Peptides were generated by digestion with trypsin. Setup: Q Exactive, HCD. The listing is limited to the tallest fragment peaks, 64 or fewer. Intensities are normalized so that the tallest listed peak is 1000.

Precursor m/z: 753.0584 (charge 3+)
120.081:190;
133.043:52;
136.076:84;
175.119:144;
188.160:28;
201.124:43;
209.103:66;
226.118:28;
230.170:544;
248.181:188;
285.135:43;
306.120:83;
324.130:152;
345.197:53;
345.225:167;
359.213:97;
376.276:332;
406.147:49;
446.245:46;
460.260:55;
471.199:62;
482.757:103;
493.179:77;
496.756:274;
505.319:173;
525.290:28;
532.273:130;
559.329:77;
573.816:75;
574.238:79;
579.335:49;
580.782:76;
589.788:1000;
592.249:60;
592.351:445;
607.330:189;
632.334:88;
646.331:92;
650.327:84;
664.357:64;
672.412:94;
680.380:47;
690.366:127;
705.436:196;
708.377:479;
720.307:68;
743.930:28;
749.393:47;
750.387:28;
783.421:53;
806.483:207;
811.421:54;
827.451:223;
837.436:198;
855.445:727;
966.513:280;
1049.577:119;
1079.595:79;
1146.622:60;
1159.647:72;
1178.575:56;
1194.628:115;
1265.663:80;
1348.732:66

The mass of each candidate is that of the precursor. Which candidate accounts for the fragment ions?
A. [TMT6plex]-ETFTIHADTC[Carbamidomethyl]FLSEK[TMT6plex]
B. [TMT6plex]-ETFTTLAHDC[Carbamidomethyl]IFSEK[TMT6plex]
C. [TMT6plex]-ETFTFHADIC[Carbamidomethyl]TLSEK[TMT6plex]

Result: C, [TMT6plex]-ETFTFHADIC[Carbamidomethyl]TLSEK[TMT6plex].

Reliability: secure, 99%
Assignments:
589.79	b8++
855.45	b5
230.17	cleaved tag
708.38	b4
592.35	y3
376.28	y1
966.51	y6
496.76	b6++
827.45	a5
806.48	y5
837.44	b5-H2O
705.44	y4
120.08	Imm-F
607.33	b3
505.32	y2
324.13	int(HAD)
532.27	b7++
690.37	b4-H2O
1194.63	y8
359.21	b1
646.33	b9++
1265.66	y9
1079.60	y7
580.78	b8-H2O++
209.10	int(HA)
471.20	int(FHAD)
1178.58	b8
460.26	b2
133.04	Imm-C(cam)
579.34	a3
680.38	a4
285.14	int(FH)
201.12	int(LS)